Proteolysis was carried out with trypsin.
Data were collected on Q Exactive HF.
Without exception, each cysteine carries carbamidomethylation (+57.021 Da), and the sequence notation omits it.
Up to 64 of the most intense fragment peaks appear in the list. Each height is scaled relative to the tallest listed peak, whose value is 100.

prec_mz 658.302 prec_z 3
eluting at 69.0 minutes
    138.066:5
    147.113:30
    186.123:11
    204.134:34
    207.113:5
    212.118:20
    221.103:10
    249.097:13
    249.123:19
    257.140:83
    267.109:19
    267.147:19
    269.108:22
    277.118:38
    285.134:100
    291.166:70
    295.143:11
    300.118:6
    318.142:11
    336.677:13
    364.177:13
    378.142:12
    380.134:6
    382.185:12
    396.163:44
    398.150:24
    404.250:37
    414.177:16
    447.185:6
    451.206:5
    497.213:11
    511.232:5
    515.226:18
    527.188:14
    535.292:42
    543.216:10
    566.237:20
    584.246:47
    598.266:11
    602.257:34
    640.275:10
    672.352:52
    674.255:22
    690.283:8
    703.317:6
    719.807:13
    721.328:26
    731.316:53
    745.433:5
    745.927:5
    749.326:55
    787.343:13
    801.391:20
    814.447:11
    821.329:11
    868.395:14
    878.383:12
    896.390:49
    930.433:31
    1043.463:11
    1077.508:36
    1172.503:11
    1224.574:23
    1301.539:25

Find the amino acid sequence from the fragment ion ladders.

The precursor ion (m/z 658.302, charge 3+) has a neutral mass of 1971.884 Da.

Beginning at water plus a proton (19.018), read the y ions from the C-terminus:
y1 147.113: +128.095 = K
y2 204.134: +57.021 = G
y3 291.166: +87.032 = S
y4 404.250: +113.084 = L/I
y5 535.292: +131.042 = M
y6 672.352: +137.060 = H
y7 801.391: +129.039 = E
y8 930.433: +129.042 = E
y9 1077.508: +147.075 = F
y10 1224.574: +147.066 = F
End of the y ladder to MH+: 748.32 = an unread stretch

b ladder as read from the N-terminus, with a proton (1.007) as the base:
b2 285.134: +284.127 = possibly F + H (order not shown)
b3 414.177: +129.043 = E
b4 515.226: +101.049 = T
b5 602.257: +87.031 = S
b6 749.326: +147.069 = F
b7 896.390: +147.064 = F
b8 1043.463: +147.073 = F
b9 1172.503: +129.040 = E
b10 1301.539: +129.036 = E

Putting the steps together: <gap 284.127>ETSFFFEEHMLSGK. This is not a full sequence. Any L could be I.

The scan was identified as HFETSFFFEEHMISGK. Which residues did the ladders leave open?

284.127: HF, 284.127 by calculation
Whole peptide: calculated 1971.883 Da, measured 1971.884.

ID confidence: 99%
Assigned peaks:
147.113,y1
204.134,y2
291.166,y3
404.250,y4
535.292,y5
672.352,y6
336.677,y6^2
801.391,y7
930.433,y8
1077.508,y9
1224.574,y10
285.134,b2
414.177,b3
515.226,b4
602.257,b5
749.326,b6
896.390,b7
1043.463,b8
1172.503,b9
1301.539,b10
719.807,b11^2
186.123,y2-H2O
721.328,y12-NH3^2
396.163,b3-H2O
497.213,b4-H2O
584.246,b5-H2O
731.316,b6-H2O
878.383,b7-H2O
257.140,a2
868.395,a7
249.097,int. EH-H2O
249.123,int. FE-CO
267.109,int. EH
267.147,int. FF-CO
269.108,int. HM
277.118,int. FE
295.143,int. FF
398.150,int. EHM
511.232,int. EHMI
527.188,int. EEHM
543.216,int. FEEH